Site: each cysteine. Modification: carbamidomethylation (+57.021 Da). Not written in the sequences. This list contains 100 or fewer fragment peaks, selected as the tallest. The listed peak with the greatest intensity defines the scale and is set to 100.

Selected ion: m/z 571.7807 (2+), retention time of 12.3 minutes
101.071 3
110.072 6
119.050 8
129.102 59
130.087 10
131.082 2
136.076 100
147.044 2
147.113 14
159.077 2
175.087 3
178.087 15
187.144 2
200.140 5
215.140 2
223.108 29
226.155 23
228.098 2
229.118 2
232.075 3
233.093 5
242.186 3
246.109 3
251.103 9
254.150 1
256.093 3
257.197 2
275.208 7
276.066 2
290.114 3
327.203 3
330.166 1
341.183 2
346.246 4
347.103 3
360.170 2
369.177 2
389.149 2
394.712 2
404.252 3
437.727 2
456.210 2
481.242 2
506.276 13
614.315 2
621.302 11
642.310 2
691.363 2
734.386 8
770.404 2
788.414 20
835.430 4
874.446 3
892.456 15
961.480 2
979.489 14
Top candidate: YSGTLDCAKK [confident, 99%]
PTMs: only the fixed ones; Calculated monoisotopic mass: 1141.5438 Da; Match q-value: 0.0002; Protein match: Mitochondrial carnitine/acylcarnitine carrier protein (Slc25a20, Q9Z2Z6); Residues: 149-158; Precursor neutral mass: 1141.547 Da; Order not fixed by the main ion series: none
Ions assigned:
y1-H2O: 129.102
y1-NH3: 130.087
internal-GT-CO: 131.082
immonium Y: 136.076
y1: 147.113
internal-GT: 159.077
internal-TL-CO: 187.144
internal-AK: 200.140
internal-TL: 215.140
a2: 223.108
internal-SGT-H2O: 228.098
internal-LD: 229.118
internal-CA: 232.075
b2-H2O: 233.093
internal-SGT: 246.109
b2: 251.103
y2-H2O: 257.197
y2: 275.208
internal-DC: 276.066
b3-H2O: 290.114
internal-TLD: 330.166
y3: 346.246
internal-DCA: 347.103
internal-CAK: 360.170
internal-LDC: 389.149
y8-H2O++: 437.727
y9-H2O++: 481.242
y4: 506.276
y5: 621.302
y6: 734.386
y7: 835.430
y8-H2O: 874.446
y8: 892.456
y9-H2O: 961.480
y9: 979.489

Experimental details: organism=Mus musculus. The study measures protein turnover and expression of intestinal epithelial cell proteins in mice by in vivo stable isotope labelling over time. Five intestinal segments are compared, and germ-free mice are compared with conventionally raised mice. Experimental condition: fraction: SAX fraction pH 11. The enzyme used for digestion was trypsin. Fragmentation was done with HCD.